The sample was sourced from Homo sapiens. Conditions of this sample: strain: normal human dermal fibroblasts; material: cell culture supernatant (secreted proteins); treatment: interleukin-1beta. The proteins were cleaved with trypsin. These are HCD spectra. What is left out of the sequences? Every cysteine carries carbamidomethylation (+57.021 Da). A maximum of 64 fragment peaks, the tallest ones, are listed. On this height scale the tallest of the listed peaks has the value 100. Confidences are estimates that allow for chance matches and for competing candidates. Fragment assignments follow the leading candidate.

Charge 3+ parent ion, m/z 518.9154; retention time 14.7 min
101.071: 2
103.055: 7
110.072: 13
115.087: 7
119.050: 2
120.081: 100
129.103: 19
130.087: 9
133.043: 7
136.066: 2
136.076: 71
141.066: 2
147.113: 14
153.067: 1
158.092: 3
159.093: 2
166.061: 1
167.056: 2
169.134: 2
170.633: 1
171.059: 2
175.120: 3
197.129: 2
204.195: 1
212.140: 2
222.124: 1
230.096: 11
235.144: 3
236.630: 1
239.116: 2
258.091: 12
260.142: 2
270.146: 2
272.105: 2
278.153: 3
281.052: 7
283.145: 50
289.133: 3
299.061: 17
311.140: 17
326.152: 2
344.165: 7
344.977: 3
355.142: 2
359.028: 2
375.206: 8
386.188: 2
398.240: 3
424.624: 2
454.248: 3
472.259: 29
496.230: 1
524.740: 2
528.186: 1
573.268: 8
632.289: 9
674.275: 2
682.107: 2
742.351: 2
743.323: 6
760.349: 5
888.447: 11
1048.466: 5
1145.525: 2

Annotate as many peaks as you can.
147.11 y1; 278.15 y2; 375.21 y3; 472.26 y4; 236.63 y4++; 632.29 y5; 760.35 y6; 888.45 y7; 1048.47 y8; 524.74 y8++; 1145.53 y9; 573.27 y9++; 311.14 b2; 129.10 y1-H2O; 130.09 y1-NH3; 260.14 y2-H2O; 454.25 y4-H2O; 743.32 y6-NH3; 283.15 a2; 169.13 internal VP-CO; 197.13 internal VP; 230.10 internal PC-CO; 258.09 internal PC; 289.13 internal CK; 326.15 internal PPM; 355.14 internal CPP; 386.19 internal PCK; 674.28 internal PCKQC; 101.07 Imm-Q; 120.08 Imm-F; 133.04 Imm-C(cam); 136.08 Imm-Y

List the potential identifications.
FYVPCKQCPPMK
P(correct): 99%
Competing matches: none found